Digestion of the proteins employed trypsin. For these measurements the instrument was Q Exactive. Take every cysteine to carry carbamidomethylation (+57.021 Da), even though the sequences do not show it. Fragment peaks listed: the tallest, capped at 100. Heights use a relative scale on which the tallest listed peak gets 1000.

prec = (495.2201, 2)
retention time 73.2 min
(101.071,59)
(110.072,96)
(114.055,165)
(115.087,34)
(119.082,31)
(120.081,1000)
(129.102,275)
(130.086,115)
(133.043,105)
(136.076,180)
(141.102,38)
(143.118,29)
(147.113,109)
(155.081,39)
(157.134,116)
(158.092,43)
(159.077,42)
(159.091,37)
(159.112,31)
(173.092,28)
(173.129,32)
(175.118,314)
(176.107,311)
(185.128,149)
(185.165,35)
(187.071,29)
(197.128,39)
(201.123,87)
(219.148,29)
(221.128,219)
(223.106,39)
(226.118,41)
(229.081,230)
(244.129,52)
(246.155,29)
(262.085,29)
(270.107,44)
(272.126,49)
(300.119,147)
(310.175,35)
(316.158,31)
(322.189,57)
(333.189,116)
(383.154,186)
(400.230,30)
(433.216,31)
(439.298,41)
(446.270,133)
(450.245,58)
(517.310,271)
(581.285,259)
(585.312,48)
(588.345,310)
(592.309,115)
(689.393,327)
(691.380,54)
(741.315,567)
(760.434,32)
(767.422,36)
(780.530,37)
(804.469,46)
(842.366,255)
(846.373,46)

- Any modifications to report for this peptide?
  No modification to report.

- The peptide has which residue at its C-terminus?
  Arginine (R)

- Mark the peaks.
  175.118 -> y(1) | 322.189 -> y(2) | 450.245 -> y(3) | 581.285 -> y(4) | 741.315 -> y(5) | 842.366 -> y(6) | 158.092 -> y(1)-NH3 | 433.216 -> y(3)-NH3 | 221.128 -> a(2) | 101.071 -> imm(Q) | 120.081 -> imm(F) | 133.043 -> imm(C(cam))

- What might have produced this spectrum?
  FTCMQFR [firm, 99%]

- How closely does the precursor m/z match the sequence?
  Calculated m/z 495.2202 implies an error of -0.2 ppm.

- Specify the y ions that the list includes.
  y1, y2, y3, y4, y5 and y6.